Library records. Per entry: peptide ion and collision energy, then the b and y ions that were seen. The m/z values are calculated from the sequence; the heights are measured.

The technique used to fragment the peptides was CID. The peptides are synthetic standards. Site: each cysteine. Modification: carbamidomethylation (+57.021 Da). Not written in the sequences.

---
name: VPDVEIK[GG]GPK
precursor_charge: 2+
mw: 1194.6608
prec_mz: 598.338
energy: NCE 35
peakList:
  548.803: 1.00  # y9++
  785.452: 0.14  # y6
  999.547: 0.10  # y8
  301.187: 0.07  # y3
  656.409: 0.07  # y5
  884.520: 0.07  # y7
  312.155: 0.06  # b3
  540.266: 0.06  # b5
  543.325: 0.06  # y4
  895.488: 0.06  # b7
  448.248: 0.04  # b7++
  500.277: 0.03  # y8++
  411.224: 0.02  # b4
  653.350: 0.02  # b6
  1096.600: 0.02  # y9
  442.764: 0.01  # y7++

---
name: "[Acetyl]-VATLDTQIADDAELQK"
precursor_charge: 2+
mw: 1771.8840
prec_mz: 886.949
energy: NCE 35
peakList:
  1256.600: 1.00  # b12
  388.255: 0.99  # y3
  818.389: 0.87  # y7
  1626.786: 0.86  # b15
  643.330: 0.81  # b6
  1002.510: 0.77  # y9
  771.388: 0.75  # b7
  517.298: 0.70  # y4
  1385.643: 0.69  # b13
  1498.727: 0.69  # b14
  816.410: 0.63  # y15++
  955.509: 0.57  # b9
  703.362: 0.56  # y6
  1185.563: 0.42  # b11
  1130.569: 0.39  # y10
  542.282: 0.37  # b5
  673.825: 0.34  # y12++
  1346.643: 0.31  # y12
  588.335: 0.28  # y5
  427.255: 0.27  # b4
  780.891: 0.25  # y14++
  1231.616: 0.20  # y11
  314.171: 0.19  # b3
  1070.536: 0.18  # b10
  730.367: 0.14  # y13++
  275.171: 0.12  # y2
  616.312: 0.12  # y11++
  501.759: 0.08  # y9++
  1459.728: 0.06  # y13
  445.217: 0.05  # y8++
  565.788: 0.05  # y10++
  889.426: 0.05  # y8

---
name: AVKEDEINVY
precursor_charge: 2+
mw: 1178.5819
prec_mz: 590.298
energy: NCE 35
peakList:
  499.761: 1.00  # b9++
  998.515: 0.41  # b9
  899.447: 0.30  # b8
  785.404: 0.28  # b7
  450.227: 0.17  # b8++
  182.081: 0.11  # y1
  395.193: 0.10  # y3
  281.150: 0.08  # y2
  672.320: 0.08  # b6
  508.277: 0.06  # y4
  1009.484: 0.06  # y8
  543.277: 0.04  # b5
  881.389: 0.04  # y7
  299.208: 0.02  # b3
  428.250: 0.02  # b4
  505.245: 0.01  # y8++
  637.319: 0.01  # y5